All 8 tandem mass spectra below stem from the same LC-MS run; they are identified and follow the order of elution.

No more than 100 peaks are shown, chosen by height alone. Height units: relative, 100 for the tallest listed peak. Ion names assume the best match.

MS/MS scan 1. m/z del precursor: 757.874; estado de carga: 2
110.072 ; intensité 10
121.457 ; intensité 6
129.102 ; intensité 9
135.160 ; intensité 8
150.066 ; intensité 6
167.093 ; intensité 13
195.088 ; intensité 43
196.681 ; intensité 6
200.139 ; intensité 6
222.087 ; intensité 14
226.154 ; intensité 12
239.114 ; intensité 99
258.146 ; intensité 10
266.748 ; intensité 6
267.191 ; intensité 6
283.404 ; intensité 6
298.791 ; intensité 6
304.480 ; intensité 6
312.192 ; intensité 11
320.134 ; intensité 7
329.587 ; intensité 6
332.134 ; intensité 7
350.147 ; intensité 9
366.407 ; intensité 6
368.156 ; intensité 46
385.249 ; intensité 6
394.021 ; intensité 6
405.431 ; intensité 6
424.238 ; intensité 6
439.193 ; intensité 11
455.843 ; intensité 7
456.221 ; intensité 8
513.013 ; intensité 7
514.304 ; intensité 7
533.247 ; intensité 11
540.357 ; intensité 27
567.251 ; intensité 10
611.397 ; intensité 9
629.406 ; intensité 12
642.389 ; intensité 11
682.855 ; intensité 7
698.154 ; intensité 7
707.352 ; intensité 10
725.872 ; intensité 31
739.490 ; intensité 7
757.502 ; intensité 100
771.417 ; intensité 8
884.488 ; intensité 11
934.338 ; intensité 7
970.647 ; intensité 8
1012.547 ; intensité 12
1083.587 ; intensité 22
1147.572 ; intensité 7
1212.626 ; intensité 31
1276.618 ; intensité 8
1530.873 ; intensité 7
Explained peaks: [(707.352, "y5"), (1147.572, "y9"), (1276.618, "y10 +E"), (239.114, "b2 +TH"), (368.156, "b3 +E"), (439.193, "b4 +A"), (567.251, "b5 +Q"), (129.102, "y1-H2O"), (258.146, "y2-NH3"), (884.488, "y7-CH4SO"), (1012.547, "y8-CH4SO"), (1083.587, "y9-CH4SO"), (1212.626, "y10-CH4SO"), (350.147, "b3-H2O"), (725.872, "precursor-CH4SO 2+"), (110.072, "immonium H")]
Assignment: THEAQIQEM(ox)RQK - fairly high, 90%
Protein: Myosin-9 (Myh9, Q8VDD5) | Observed mass: 1513.733 Da | Residues the ladder does not order: T1-H2, I6-Q7, E8-K12

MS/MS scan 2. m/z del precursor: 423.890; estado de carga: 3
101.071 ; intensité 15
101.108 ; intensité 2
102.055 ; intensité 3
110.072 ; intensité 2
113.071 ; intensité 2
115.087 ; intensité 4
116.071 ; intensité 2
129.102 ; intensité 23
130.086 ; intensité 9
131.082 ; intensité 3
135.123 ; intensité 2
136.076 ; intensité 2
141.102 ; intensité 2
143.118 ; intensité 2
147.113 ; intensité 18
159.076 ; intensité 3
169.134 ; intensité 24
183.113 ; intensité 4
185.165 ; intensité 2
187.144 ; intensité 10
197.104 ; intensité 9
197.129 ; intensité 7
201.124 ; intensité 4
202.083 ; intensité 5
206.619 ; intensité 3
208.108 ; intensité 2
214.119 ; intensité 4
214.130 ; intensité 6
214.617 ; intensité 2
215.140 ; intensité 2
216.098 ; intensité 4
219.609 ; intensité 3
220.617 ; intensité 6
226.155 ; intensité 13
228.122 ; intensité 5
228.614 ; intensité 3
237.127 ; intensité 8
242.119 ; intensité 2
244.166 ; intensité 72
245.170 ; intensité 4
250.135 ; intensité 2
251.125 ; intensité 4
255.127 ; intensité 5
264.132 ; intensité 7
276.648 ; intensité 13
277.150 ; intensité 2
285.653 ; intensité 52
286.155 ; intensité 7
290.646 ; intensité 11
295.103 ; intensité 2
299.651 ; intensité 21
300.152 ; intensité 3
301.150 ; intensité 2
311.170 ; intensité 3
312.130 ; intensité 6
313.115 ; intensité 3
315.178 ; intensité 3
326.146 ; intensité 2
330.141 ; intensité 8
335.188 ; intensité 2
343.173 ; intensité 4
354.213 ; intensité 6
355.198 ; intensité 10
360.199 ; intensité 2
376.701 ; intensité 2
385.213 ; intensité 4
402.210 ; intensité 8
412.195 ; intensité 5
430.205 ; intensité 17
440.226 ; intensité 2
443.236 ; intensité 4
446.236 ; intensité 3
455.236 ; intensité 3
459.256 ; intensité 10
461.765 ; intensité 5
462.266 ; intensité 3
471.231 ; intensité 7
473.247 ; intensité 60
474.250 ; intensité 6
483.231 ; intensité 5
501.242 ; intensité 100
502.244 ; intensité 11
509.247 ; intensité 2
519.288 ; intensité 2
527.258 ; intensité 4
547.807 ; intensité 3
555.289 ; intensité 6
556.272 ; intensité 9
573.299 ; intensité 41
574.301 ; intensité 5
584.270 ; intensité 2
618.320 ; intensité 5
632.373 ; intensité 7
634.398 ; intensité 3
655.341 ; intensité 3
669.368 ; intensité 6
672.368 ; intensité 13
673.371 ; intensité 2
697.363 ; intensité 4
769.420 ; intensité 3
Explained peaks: [(147.113, "y1 +K"), (244.166, "y2 +P"), (459.256, "y4 +SQ"), (573.299, "y5 +N"), (672.368, "y6 +V"), (769.420, "y7 +P"), (385.213, "y7 2+"), (214.130, "b2 +GR"), (343.173, "b3 +E"), (430.205, "b4 +S"), (501.242, "b5 +A"), (251.125, "b5 2+"), (299.651, "b6 2+ +P"), (697.363, "b7 +V"), (129.102, "y1-H2O"), (130.086, "y1-NH3"), (226.155, "y2-H2O"), (354.213, "y3-H2O"), (355.198, "y3-NH3"), (555.289, "y5-H2O"), (556.272, "y5-NH3"), (655.341, "y6-NH3"), (376.701, "y7-NH3 2+"), (197.104, "b2-NH3"), (326.146, "b3-NH3"), (412.195, "b4-H2O"), (483.231, "b5-H2O"), (242.119, "b5-H2O 2+"), (290.646, "b6-H2O 2+"), (315.178, "a3"), (402.210, "a4"), (473.247, "a5"), (669.368, "a7"), (131.082, "internal-SA-CO"), (159.076, "internal-SA"), (169.134, "internal-PV-CO"), (197.129, "internal-PV"), (202.083, "internal-NS"), (214.119, "internal-VN"), (216.098, "internal-SQ"), (301.150, "internal-VNS"), (311.170, "internal-PVN"), (312.130, "internal-NSQ-H2O"), (330.141, "internal-NSQ"), (101.071, "immonium Q"), (101.108, "immonium K"), (102.055, "immonium E"), (245.170, "y2 isotope"), (300.152, "b6 2+ isotope"), (474.250, "a5 isotope"), (502.244, "b5 isotope"), (574.301, "y5 isotope"), (673.371, "y6 isotope")]
Assignment: GRESAPVNSQPK - high, 99%
Protein: Breast carcinoma-amplified sequence 1 homolog (Bcas1, Q80YN3) | Observed mass: 1268.648 Da | Residues the ladder does not order: G1-R2, S9-Q10

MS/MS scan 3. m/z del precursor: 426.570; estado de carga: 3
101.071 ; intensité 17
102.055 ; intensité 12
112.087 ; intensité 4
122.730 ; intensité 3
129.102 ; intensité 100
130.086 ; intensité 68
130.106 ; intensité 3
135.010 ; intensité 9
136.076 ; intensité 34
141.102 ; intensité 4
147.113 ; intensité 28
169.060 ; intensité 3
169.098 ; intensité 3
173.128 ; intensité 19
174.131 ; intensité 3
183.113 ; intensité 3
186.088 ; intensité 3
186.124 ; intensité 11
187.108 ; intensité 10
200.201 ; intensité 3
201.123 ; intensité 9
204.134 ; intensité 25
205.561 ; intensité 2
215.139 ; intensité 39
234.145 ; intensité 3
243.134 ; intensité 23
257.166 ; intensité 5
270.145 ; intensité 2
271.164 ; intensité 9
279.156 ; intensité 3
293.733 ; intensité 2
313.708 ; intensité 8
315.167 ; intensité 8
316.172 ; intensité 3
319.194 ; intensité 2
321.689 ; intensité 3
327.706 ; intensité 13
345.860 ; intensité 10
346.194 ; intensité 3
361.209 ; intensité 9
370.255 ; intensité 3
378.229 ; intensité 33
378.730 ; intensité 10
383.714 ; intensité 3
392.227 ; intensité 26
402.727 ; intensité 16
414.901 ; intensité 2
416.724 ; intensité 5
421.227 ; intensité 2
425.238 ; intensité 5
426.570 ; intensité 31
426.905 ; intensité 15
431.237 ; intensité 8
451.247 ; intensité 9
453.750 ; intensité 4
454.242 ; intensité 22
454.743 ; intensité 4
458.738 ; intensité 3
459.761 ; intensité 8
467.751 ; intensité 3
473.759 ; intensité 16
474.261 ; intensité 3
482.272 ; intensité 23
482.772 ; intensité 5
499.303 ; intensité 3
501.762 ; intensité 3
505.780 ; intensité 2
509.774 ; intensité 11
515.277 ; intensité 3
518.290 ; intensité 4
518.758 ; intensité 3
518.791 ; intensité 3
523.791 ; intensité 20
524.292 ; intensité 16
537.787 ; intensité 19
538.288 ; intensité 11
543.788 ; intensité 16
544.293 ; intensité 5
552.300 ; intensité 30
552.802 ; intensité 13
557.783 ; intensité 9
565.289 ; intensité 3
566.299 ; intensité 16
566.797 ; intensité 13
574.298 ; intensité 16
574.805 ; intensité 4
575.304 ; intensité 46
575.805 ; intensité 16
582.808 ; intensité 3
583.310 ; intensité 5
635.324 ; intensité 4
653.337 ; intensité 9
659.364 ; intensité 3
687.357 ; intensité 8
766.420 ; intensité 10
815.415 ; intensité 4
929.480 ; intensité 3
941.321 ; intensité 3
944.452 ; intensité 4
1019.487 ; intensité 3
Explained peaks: [(147.113, "y1 +K"), (204.134, "y2 +G"), (518.290, "y8 2+"), (345.860, "y8 3+"), (582.808, "y9 2+ +E"), (243.134, "b2 +LE"), (327.706, "b5 2+ +VRR"), (392.227, "b6 2+ +E"), (473.759, "b7 2+ +Y"), (537.787, "b8 2+ +Q"), (566.299, "b9 2+ +G"), (129.102, "y1-H2O"), (130.086, "y1-NH3"), (186.124, "y2-H2O"), (187.108, "y2-NH3"), (315.167, "y3-NH3"), (509.774, "y8-NH3 2+"), (574.298, "y9-NH3 2+"), (319.194, "b5-NH3 2+"), (766.420, "b6-NH3"), (383.714, "b6-NH3 2+"), (929.480, "b7-NH3"), (557.783, "b9-NH3 2+"), (215.139, "a2"), (426.570, "precursor 3+"), (101.071, "immonium Q"), (102.055, "immonium E"), (112.087, "immonium R-NH3"), (136.076, "immonium Y"), (130.106, "y1-H2O isotope"), (316.172, "y3-NH3 isotope"), (346.194, "y8 3+ isotope"), (426.905, "precursor 3+ isotope"), (474.261, "b7 2+ isotope"), (518.791, "y8 2+ isotope"), (538.288, "b8 2+ isotope"), (566.797, "b9 2+ isotope"), (583.310, "y9 2+ isotope")]
Assignment: LEVRREYQGK - high, 99%
Protein: Mucin-2 (Fcgbpl1, E9PVG8) | Observed mass: 1276.688 Da | Residues the ladder does not order: V3-R5

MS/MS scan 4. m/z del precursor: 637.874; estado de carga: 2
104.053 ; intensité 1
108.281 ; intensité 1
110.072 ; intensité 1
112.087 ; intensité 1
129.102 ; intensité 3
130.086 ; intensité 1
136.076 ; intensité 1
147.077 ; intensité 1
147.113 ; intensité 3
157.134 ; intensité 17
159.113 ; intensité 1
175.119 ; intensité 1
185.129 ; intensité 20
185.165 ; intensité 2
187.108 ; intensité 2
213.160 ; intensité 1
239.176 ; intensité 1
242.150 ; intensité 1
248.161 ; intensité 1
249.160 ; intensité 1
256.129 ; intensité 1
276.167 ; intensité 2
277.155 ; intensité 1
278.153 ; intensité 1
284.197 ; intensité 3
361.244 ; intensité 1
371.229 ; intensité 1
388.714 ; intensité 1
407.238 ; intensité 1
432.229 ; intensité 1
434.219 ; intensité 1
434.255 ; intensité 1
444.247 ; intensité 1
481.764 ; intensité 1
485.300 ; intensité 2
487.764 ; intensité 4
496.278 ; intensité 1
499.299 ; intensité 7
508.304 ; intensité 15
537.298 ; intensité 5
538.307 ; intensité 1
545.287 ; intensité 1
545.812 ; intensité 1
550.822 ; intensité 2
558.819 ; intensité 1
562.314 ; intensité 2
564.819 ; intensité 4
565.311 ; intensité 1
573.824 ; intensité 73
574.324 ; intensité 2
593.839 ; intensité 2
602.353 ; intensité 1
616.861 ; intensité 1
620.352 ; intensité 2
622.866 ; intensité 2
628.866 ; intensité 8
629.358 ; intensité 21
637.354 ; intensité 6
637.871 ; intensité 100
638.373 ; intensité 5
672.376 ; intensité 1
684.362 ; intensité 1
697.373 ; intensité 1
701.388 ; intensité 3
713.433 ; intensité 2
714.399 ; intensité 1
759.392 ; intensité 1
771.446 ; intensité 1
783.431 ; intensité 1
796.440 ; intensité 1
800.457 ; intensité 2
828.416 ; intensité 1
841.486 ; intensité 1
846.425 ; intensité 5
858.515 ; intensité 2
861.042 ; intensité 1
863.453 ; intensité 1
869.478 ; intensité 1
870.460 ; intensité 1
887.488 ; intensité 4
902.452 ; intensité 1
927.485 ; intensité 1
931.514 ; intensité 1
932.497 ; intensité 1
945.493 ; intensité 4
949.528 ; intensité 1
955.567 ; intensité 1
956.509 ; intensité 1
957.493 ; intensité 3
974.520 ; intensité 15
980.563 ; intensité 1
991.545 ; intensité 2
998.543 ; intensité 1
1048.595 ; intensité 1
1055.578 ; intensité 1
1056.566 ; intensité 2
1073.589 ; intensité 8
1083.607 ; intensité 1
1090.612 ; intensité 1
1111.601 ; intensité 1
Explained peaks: [(147.113, "y1 +K"), (278.153, "y2 +M"), (434.255, "y3 +R"), (562.314, "y4 +Q"), (991.545, "y8"), (496.278, "y8 2+"), (1090.612, "y9 +V"), (545.812, "y9 2+"), (602.353, "y10 2+ +L"), (185.129, "b2 +AL"), (284.197, "b3 +V"), (371.229, "b4 +S"), (713.433, "b7 +SVR"), (841.486, "b8 +Q"), (499.299, "b9 2+ +R"), (564.819, "b10 2+ +M"), (129.102, "y1-H2O"), (130.086, "y1-NH3"), (545.287, "y4-NH3"), (701.388, "y5-NH3"), (800.457, "y6-NH3"), (887.488, "y7-NH3"), (444.247, "y7-NH3 2+"), (974.520, "y8-NH3"), (487.764, "y8-NH3 2+"), (1073.589, "y9-NH3"), (537.298, "y9-NH3 2+"), (593.839, "y10-NH3 2+"), (980.563, "b9-NH3"), (1111.601, "b10-NH3"), (157.134, "a2"), (628.866, "precursor-H2O 2+"), (629.358, "precursor-NH3 2+"), (637.871, "precursor 2+"), (159.113, "internal-VS-CO"), (185.165, "internal-LV-CO"), (187.108, "internal-VS"), (213.160, "internal-LV"), (104.053, "immonium M"), (112.087, "immonium R-NH3"), (638.373, "precursor 2+ isotope")]
Assignment: ALVSSVRQRMK - high, 99%
Protein: Albumin (Alb, P07724) | Observed mass: 1273.733 Da | Residues the ladder does not order: S5-R7

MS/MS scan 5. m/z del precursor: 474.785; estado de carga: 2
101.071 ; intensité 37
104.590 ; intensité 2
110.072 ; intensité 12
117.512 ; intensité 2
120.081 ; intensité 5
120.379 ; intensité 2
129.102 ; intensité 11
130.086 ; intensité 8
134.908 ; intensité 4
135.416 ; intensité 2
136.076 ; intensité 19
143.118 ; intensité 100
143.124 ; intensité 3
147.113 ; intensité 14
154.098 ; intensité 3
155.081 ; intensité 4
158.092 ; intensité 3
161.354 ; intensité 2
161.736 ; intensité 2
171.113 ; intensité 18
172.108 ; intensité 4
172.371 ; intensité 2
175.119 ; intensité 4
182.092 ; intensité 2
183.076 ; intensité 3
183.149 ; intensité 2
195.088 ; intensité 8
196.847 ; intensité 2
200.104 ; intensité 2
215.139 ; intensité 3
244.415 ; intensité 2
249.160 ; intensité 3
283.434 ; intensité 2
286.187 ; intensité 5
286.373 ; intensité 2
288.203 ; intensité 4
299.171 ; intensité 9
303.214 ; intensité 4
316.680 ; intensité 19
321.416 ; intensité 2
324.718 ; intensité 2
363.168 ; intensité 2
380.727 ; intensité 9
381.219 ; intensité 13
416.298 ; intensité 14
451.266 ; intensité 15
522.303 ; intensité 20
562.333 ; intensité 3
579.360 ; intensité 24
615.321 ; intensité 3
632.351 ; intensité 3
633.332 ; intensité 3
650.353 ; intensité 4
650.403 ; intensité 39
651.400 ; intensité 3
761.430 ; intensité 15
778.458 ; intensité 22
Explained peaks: [(147.113, "y1 +K"), (303.214, "y2 +R"), (416.298, "y3 +I"), (579.360, "y4 +Y"), (650.403, "y5 +A"), (778.458, "y6 +Q"), (171.113, "b2 +GL"), (299.171, "b3 +Q"), (129.102, "y1-H2O"), (130.086, "y1-NH3"), (286.187, "y2-NH3"), (562.333, "y4-NH3"), (761.430, "y6-NH3"), (381.219, "y6-NH3 2+"), (143.118, "a2"), (172.108, "internal-QA-CO"), (200.104, "internal-QA"), (363.168, "internal-QAY"), (101.071, "immonium Q"), (136.076, "immonium Y"), (651.400, "y5 isotope")]
Assignment: GLQAYIRK - high, 99%
Protein: Aromatic-L-amino-acid decarboxylase (Ddc, O88533) | Observed mass: 947.555 Da | Residues the ladder does not order: G1-L2

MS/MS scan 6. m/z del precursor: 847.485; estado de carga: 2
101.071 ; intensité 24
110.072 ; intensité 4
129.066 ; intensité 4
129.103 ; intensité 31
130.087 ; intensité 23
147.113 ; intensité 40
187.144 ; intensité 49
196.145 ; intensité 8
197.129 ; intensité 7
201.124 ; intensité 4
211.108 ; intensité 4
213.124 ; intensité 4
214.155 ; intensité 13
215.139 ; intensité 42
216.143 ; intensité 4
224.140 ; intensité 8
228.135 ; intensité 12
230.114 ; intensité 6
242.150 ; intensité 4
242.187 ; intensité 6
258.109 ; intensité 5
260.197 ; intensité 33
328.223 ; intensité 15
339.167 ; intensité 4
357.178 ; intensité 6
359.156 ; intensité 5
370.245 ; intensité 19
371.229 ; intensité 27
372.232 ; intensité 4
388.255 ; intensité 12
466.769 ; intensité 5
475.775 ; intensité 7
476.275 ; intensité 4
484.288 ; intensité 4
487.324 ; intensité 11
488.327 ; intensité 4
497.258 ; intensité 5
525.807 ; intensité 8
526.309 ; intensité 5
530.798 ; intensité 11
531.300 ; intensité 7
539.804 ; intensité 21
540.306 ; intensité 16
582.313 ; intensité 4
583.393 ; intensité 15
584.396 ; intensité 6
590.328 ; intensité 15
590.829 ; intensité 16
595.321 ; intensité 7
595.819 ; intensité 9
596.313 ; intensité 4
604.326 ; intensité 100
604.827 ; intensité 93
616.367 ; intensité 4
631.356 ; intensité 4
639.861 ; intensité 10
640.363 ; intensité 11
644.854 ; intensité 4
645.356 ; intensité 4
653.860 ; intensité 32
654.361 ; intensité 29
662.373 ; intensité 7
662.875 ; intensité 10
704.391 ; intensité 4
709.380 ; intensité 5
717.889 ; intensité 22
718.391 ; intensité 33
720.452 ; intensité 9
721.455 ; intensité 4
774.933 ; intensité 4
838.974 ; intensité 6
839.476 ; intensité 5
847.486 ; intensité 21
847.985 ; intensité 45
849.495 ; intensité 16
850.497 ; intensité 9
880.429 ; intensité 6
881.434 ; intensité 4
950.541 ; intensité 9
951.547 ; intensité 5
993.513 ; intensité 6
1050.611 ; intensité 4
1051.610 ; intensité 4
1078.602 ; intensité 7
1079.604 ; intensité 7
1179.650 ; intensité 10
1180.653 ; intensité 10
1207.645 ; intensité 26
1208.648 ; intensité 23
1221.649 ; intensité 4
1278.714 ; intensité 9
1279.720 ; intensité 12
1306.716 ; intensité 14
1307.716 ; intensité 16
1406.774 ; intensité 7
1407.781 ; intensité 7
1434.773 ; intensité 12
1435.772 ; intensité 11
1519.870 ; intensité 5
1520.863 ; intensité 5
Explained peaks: [(147.113, "y1 +K"), (260.197, "y2 +I"), (388.255, "y3 +Q"), (487.324, "y4 +V"), (616.367, "y5 +E"), (215.139, "b2 +TL"), (328.223, "b3 +I"), (583.393, "b5 +VR"), (720.452, "b6 +H"), (849.495, "b7 +E"), (950.541, "b8 +T"), (475.775, "b8 2+"), (1078.602, "b9 +Q"), (539.804, "b9 2+"), (1207.645, "b10 +E"), (604.326, "b10 2+"), (1306.716, "b11 +V"), (653.860, "b11 2+"), (1434.773, "b12 +Q"), (717.889, "b12 2+"), (129.103, "y1-H2O"), (130.087, "y1-NH3"), (242.187, "y2-H2O"), (370.245, "y3-H2O"), (371.229, "y3-NH3"), (197.129, "b2-H2O"), (466.769, "b8-H2O 2+"), (530.798, "b9-H2O 2+"), (595.321, "b10-H2O 2+"), (644.854, "b11-H2O 2+"), (709.380, "b12-NH3 2+"), (187.144, "a2"), (1050.611, "a9"), (1179.650, "a10"), (1278.714, "a11"), (1406.774, "a12"), (838.974, "precursor-NH3 2+"), (847.486, "precursor 2+"), (214.155, "internal-QI-CO"), (228.135, "internal-VQ"), (230.114, "internal-TQ"), (242.150, "internal-QI"), (258.109, "internal-QE"), (339.167, "internal-QEV-H2O"), (357.178, "internal-QEV"), (359.156, "internal-ETQ"), (101.071, "immonium Q"), (110.072, "immonium H"), (216.143, "b2 isotope"), (372.232, "y3-NH3 isotope"), (476.275, "b8 2+ isotope"), (488.327, "y4 isotope"), (531.300, "b9-H2O 2+ isotope"), (540.306, "b9 2+ isotope"), (584.396, "b5 isotope"), (595.819, "b10-H2O 2+ isotope"), (604.827, "b10 2+ isotope"), (645.356, "b11-H2O 2+ isotope"), (654.361, "b11 2+ isotope"), (718.391, "b12 2+ isotope"), (721.455, "b6 isotope"), (839.476, "precursor-NH3 2+ isotope"), (850.497, "b7 isotope"), (951.547, "b8 isotope"), (1051.610, "a9 isotope"), (1079.604, "b9 isotope"), (1180.653, "a10 isotope"), (1208.648, "b10 isotope"), (1279.720, "a11 isotope"), (1307.716, "b11 isotope"), (1407.781, "a12 isotope"), (1435.772, "b12 isotope")]
Assignment: TLIVRHETQEVQIK - high, 99%
Observed mass: 1692.955 Da | Residues the ladder does not order: T1-L2, V4-R5

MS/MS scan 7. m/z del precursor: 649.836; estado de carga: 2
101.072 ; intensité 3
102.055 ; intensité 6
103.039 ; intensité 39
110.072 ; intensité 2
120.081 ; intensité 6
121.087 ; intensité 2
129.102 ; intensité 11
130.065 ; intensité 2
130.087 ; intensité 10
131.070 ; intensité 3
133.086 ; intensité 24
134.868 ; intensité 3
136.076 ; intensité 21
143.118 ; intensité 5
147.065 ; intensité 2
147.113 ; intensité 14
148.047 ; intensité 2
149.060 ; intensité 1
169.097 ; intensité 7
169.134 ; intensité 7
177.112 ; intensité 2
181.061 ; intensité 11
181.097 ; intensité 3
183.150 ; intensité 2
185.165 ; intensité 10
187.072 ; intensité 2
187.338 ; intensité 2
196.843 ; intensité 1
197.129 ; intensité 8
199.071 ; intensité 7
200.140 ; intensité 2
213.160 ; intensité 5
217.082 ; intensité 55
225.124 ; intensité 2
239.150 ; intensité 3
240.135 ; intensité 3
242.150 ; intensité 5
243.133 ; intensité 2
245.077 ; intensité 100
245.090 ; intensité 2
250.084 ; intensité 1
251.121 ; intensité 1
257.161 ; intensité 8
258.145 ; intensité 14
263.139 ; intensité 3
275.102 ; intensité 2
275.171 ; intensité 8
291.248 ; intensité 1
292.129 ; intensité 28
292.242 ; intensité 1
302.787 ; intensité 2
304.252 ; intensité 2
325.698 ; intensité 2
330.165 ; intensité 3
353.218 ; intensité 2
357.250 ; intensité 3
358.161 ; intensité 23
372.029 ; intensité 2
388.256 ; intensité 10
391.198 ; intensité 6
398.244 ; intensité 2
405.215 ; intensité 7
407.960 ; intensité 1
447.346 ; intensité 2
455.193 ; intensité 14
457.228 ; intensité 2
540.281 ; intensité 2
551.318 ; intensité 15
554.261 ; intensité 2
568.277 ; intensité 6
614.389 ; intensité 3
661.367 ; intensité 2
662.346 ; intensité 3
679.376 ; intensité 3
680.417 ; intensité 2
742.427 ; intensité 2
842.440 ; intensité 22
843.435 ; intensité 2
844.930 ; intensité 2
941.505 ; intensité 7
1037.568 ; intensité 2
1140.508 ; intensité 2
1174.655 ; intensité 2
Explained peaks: [(147.113, "y1 +K"), (275.171, "y2 +Q"), (388.256, "y3 +L"), (551.318, "y4 +Y"), (679.376, "y5 +Q"), (842.440, "y6 +Y"), (941.505, "y7 +V"), (245.077, "b2 +DE"), (358.161, "b3 +L"), (457.228, "b4 +V"), (129.102, "y1-H2O"), (130.087, "y1-NH3"), (257.161, "y2-H2O"), (258.145, "y2-NH3"), (662.346, "y5-NH3"), (1037.568, "y8-NH3"), (217.082, "a2"), (330.165, "a3"), (185.165, "internal-LV-CO"), (213.160, "internal-LV"), (225.124, "internal-EL-H2O"), (242.150, "internal-LQ"), (243.133, "internal-EL"), (263.139, "internal-VY"), (292.129, "internal-YQ"), (391.198, "internal-VYQ"), (405.215, "internal-QYL"), (455.193, "internal-YQY"), (554.261, "internal-VYQY"), (568.277, "internal-YQYL"), (101.072, "immonium Q"), (102.055, "immonium E"), (136.076, "immonium Y")]
Assignment: DELVYQYLQK - high, 99%
Protein: NHL repeat-containing protein 2 (Nhlrc2, Q8BZW8) | Observed mass: 1297.657 Da | Residues the ladder does not order: D1-E2

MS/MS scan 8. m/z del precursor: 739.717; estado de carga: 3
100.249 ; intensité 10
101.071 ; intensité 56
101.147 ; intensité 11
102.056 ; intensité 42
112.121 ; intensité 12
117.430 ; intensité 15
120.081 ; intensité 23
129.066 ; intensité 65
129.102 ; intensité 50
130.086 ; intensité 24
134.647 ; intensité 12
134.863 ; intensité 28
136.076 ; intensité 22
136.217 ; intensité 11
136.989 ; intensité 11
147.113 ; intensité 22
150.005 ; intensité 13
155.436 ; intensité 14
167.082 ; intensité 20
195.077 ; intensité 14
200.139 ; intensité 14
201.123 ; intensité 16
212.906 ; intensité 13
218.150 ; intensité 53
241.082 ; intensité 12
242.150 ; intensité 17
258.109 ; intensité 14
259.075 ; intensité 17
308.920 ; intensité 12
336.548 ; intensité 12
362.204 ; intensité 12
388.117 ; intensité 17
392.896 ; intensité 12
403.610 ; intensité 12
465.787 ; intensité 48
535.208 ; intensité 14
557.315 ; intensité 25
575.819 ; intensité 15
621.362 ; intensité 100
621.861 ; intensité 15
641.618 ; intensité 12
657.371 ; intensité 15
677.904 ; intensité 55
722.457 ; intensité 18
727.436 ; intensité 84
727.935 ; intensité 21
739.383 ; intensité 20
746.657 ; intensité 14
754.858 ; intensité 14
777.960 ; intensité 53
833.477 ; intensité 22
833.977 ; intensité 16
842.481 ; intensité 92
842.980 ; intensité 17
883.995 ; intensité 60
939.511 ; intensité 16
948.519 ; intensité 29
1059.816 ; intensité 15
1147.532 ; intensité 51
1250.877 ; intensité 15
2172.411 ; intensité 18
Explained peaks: [(147.113, "y1 +K"), (465.787, "y8 2+"), (621.362, "y11 2+ +PVD"), (677.904, "y12 2+ +I"), (727.436, "y13 2+ +V"), (777.960, "y14 2+ +T"), (842.481, "y15 2+ +E"), (129.066, "b2 +GA"), (258.109, "b3 +E"), (129.102, "y1-H2O"), (130.086, "y1-NH3"), (833.477, "y15-H2O 2+"), (101.071, "a2"), (201.123, "internal-TV"), (242.150, "internal-AGI"), (102.056, "immonium E"), (621.861, "y11 2+ isotope"), (727.935, "y13 2+ isotope"), (833.977, "y15-H2O 2+ isotope"), (842.980, "y15 2+ isotope")]
Assignment: GAEEM(ox)ETVIPVDVMRRAGIK - fairly high, 90%
Protein: Parkinson disease protein 7 homolog (Park7, Q99LX0) | Observed mass: 2216.129 Da | Residues the ladder does not order: G1-A2, E4-M5, P10-D12, V13-I19

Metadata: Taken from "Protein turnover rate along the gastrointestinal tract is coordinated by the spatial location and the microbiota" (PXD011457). Organism: Mus musculus. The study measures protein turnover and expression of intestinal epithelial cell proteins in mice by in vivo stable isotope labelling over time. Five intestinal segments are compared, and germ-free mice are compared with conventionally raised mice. Recorded for this sample: treatment: germ-free. Digestion enzyme: trypsin. Fragmentation by HCD.